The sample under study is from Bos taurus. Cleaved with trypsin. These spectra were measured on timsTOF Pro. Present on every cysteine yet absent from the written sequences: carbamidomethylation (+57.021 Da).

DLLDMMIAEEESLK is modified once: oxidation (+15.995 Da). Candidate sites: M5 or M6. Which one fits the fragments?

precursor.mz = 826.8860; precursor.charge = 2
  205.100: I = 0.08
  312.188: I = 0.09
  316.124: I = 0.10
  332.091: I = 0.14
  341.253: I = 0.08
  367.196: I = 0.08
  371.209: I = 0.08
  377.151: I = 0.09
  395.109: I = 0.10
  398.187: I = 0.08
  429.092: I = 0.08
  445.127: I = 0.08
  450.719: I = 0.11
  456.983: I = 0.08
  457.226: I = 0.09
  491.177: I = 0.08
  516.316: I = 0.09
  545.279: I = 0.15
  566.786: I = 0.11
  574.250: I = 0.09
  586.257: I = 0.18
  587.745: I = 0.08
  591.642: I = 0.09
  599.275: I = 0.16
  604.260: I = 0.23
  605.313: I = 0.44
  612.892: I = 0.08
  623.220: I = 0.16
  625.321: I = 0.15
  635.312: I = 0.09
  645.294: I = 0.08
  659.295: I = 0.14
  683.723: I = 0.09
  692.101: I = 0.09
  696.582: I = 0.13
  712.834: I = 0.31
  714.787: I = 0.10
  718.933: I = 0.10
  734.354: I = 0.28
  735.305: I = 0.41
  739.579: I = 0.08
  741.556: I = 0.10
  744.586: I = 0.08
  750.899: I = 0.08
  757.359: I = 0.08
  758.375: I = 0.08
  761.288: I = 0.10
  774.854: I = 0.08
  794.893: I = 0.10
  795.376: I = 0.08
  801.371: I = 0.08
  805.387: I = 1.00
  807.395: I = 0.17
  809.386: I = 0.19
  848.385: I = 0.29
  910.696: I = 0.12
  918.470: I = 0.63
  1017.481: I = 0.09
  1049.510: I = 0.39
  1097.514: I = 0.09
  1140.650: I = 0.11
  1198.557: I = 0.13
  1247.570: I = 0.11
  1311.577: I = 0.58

DLLDM(+15.99)MIAEEESLK, with M5 as the site. M5 fits b5 at 604.260 and y9 at 1049.510; the alternative, M6, fails to.

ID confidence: very high
Assigned peaks: [(805.39, "y7"), (918.47, "y8"), (1311.58, "y11"), (605.31, "y5"), (735.31, "b6"), (1049.51, "y9"), (712.83, "y12++"), (848.39, "b7"), (734.35, "y6"), (604.26, "b5"), (586.26, "b5-H2O"), (1247.57, "y11-CH4SO"), (794.89, "prec-CH4SO++"), (457.23, "b4")]